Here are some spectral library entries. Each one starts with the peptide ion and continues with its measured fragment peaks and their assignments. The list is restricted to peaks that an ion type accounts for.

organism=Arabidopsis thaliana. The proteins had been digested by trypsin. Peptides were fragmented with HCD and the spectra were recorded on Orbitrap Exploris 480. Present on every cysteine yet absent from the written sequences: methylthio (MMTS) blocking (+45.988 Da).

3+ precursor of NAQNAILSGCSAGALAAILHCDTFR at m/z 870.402
  120.08 1.000 imm F
  1192.56 0.852 y10
  1121.53 0.785 y9
  1305.65 0.767 y11
  1433.70 0.739 y13
  824.32 0.730 y6
  937.41 0.549 y7
  314.15 0.459 b3
  899.41 0.438 y17 2+
  499.23 0.412 b5
  428.19 0.395 b4
  942.92 0.382 y18 2+
  1050.49 0.342 y8
  595.29 0.315 b6-NH3
  186.09 0.306 b2
  299.17 0.272 int. NAI
  796.39 0.267 y15 2+
  687.26 0.236 y5
  482.20 0.234 b5-NH3
  385.18 0.188 int. AQNA
Est. probability: 0.90

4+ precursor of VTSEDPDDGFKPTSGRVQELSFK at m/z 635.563
  670.01 1.000 y18 3+
  173.13 0.587 a2
  1004.51 0.494 y18 2+
  674.87 0.417 y12 2+
  129.10 0.390 y1-H2O
  201.12 0.306 b2
  708.35 0.287 y19 3+
  189.09 0.275 int. TS
  840.96 0.262 y15 2+
  199.11 0.258 int. PT
  780.38 0.258 y21 3+
  147.11 0.202 y1
  898.48 0.200 y16 2+
  217.08 0.183 int. SE
  171.11 0.180 int. PT-CO
  120.08 0.172 imm F
  328.12 0.162 int. DPD
  599.32 0.147 y16 3+
  332.11 0.129 int. SED
  1349.73 0.128 y12 13C
  130.09 0.118 y1-NH3
  955.99 0.118 y17 2+
  171.08 0.110 int. TS-H2O
  1348.73 0.108 y12
  294.18 0.101 y2
  246.11 0.099 int. TSG
  183.11 0.098 b2-H2O
  1062.03 0.097 y19 2+
  814.06 0.094 y22 3+
  738.92 0.087 y13 2+
  228.10 0.078 int. TSG-H2O
  433.16 0.078 int. TSED
  213.09 0.072 int. DP
  381.22 0.063 y3
Est. probability: 0.99

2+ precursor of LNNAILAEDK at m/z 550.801
  575.31 1.000 y5
  228.14 0.670 b2
  462.22 0.653 y4
  688.39 0.634 y6
  873.47 0.634 y8
  129.10 0.528 y1-H2O
  262.14 0.463 y2
  147.11 0.358 y1
  759.43 0.344 y7
  299.17 0.334 int. NAI
  987.52 0.328 y9
  211.11 0.303 b2-NH3
  342.18 0.238 b3
  373.17 0.219 y3-H2O
  200.14 0.211 a2
  300.13 0.196 int. NNA
  413.22 0.186 b4
  158.09 0.184 int. NA-CO
  325.15 0.183 b3-NH3
  391.18 0.182 y3
  130.09 0.179 y1-NH3
  396.19 0.175 b4-NH3
  185.13 0.169 int. AI
  970.49 0.168 y9-NH3
  186.09 0.164 int. NA
  229.09 0.133 int. NN
  429.20 0.120 int. LAED
  298.21 0.109 int. AIL
Est. probability: 0.99

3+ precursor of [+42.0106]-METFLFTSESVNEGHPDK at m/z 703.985
  120.08 1.000 imm F
  146.06 0.788 a1
  174.06 0.699 b1
  359.19 0.686 y3
  1198.54 0.678 y11
  1299.58 0.674 y12
  796.36 0.643 y7
  982.46 0.534 y9
  386.14 0.526 b3-H2O
  233.17 0.489 int. FL-CO
  249.12 0.451 int. TF
  1446.65 0.407 y13
  261.16 0.406 int. FL
  213.09 0.405 int. PD
  303.10 0.393 b2
  221.13 0.371 int. TF-CO
  723.83 0.322 y13 2+
  1111.51 0.295 y10
  533.21 0.293 b4-H2O
  650.30 0.276 y12 2+
  895.43 0.274 y8
  553.27 0.245 y5
  360.16 0.233 int. ETF-H2O
  362.21 0.204 int. TFL
  404.15 0.182 b3
  599.77 0.167 y11 2+
  185.09 0.166 int. PD-CO
  682.32 0.164 y6
  780.37 0.152 y14 2+
  378.17 0.123 int. ETF
  646.29 0.122 b5-H2O
  129.10 0.117 y1-H2O
  147.11 0.116 y1
  779.33 0.099 y7-NH3
  231.11 0.098 int. TF-H2O
Est. probability: 0.99